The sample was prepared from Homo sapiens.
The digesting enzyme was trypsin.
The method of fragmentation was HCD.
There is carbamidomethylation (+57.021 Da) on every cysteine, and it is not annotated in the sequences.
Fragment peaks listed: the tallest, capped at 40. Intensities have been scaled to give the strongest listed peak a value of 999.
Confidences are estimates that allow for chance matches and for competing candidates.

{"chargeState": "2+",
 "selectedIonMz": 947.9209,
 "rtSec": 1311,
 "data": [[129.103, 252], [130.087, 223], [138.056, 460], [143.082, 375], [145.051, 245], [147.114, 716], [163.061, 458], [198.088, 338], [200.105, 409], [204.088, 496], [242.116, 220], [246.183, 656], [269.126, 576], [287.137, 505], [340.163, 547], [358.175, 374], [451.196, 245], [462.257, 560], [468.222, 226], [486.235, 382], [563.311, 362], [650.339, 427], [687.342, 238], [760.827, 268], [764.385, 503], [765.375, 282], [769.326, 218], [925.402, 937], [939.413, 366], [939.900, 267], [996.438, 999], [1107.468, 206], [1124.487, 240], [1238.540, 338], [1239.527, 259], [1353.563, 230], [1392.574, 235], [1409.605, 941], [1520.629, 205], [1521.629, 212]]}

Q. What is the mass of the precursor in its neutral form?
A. 1893.827 Da, calculated as (m/z − 1.00728) × 2.

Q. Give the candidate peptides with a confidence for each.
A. AAGSAQGNNQACN[Deamidated]STSEVK, 0.99

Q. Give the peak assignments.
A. y1 (147.11), y2 (246.18), y4 (462.26), y5 (563.31), y6 (650.34), y7 (765.38), y8 (925.40), y9 (996.44), y10 (1124.49), y11 (1238.54), y13 (1409.61), b2 (143.08), b3 (200.11), b4 (287.14), b5 (358.18), b6 (486.24), b16 (1520.63), y1-H2O (129.10), y1-NH3 (130.09), y10-NH3 (1107.47), y13-NH3 (1392.57), y14-NH3 2+ (760.83), b4-H2O (269.13), b5-H2O (340.16), b6-H2O (468.22), parent-NH3 2+ (939.41), b16 M+1 (1521.63)